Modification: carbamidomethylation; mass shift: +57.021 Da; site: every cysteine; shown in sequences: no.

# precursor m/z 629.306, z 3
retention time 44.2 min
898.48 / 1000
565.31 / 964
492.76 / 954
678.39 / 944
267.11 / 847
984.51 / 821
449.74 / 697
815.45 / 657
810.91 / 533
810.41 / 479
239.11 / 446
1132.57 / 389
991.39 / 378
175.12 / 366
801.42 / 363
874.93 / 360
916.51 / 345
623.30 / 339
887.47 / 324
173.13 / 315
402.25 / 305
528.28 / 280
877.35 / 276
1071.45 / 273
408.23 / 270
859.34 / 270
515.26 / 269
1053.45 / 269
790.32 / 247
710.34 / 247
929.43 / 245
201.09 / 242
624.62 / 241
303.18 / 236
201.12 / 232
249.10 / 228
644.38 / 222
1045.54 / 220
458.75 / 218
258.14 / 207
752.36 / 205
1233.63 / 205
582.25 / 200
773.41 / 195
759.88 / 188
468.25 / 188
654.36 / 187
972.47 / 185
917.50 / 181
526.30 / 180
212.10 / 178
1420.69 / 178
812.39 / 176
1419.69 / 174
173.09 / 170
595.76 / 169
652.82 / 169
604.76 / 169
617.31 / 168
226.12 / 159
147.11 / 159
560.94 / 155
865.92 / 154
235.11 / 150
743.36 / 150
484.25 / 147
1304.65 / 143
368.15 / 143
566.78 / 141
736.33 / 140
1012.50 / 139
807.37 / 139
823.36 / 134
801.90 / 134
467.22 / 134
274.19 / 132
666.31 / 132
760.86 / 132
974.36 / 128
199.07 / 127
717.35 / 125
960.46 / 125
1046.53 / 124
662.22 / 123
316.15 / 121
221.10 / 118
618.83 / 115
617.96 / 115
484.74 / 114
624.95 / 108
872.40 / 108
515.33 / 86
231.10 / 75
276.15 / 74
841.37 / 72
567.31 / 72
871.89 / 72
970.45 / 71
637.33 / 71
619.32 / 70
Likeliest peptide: HETVDATSETHIYQVR
Confidence in the match: near certain, 99%
Elemental formula: C80H124N24O29; Intensity explained: 57%; Bond coverage: 15 of 15; Organism: Homo sapiens; Order taken from the database: none
Fragment assignments: y1 +R at 175.12, y2 +V at 274.19, y3 +Q at 402.25, y4 +Y at 565.31, y5 +I at 678.39, y6 +H at 815.45, y6++ at 408.23, y7 +T at 916.51, y7++ at 458.75, y8 +E at 1045.54, y9 +S at 1132.57, y9++ at 566.78, y10 +T at 1233.63, y10++ at 617.31, y11 +A at 1304.65, y11++ at 652.82, y12 +D at 1419.69, y12++ at 710.34, y13++ +V at 759.88, y14++ +T at 810.41, y15++ +E at 874.93, b2 +HE at 267.11, b3 +T at 368.15, b4 +V at 467.22, b5 +D at 582.25, b8 +ATS at 841.37, b10 +ET at 1071.45, b11++ +H at 604.76, y7-H2O at 898.48, y7-H2O++ at 449.74, y14-NH3++ at 801.90, y15-H2O++ at 865.92, b2-H2O at 249.10, b7-H2O at 736.33, b8-H2O at 823.36, b10-H2O at 1053.45, b11-H2O++ at 595.76, a2 at 239.11, precursor-H2O+++ at 623.30, internal-AT at 173.09, internal-TV-CO at 173.13, internal-TV at 201.12, internal-ET at 231.10, internal-TVD at 316.15, y14++ isotope at 810.91, y12 isotope at 1420.69

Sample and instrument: The specimen is from Homo sapiens. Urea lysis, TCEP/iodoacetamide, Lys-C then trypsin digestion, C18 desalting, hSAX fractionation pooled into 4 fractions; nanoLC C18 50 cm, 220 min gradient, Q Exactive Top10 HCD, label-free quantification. Sample details: strain: NB4; material: cells; medium: RPMI-1640; method: label-free nanoLC-MS/MS, Q Exactive, Top10 HCD. Fragmentation technique: HCD.